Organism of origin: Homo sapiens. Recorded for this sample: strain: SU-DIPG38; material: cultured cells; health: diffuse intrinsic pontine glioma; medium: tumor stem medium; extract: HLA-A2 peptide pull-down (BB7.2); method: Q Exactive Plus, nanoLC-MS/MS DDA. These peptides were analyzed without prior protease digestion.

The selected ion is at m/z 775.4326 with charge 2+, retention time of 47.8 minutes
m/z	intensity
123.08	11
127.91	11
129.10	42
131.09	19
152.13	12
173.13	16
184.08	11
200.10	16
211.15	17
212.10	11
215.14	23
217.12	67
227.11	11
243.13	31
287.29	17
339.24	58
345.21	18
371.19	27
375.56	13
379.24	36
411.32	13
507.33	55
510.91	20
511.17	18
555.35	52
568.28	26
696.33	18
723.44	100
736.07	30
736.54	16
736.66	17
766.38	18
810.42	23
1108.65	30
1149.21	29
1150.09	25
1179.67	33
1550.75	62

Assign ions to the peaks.
217.12 y2 +PT, 345.21 y3 +K, 555.35 y5 +PL, 723.44 y7 +PA, 1108.65 y11, 1179.67 y12 +A, 243.13 b2 +LE, 371.19 b3 +Q, 696.33 b7-H2O, 215.14 a2, 339.24 internal PLK, 379.24 internal IPAP, 507.33 internal PAPLK

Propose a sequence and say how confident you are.
1) LEQASANIPAPLKPT (secure, 99%)

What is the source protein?
Mediator of RNA polymerase II transcription subunit 28 (MED28, Q9H204), residues 164 to 178.

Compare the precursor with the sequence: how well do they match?
m/z calculated: 775.4329. Resulting error: -0.3 ppm.

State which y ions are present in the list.
y2, y3, y5, y7, y11 and y12.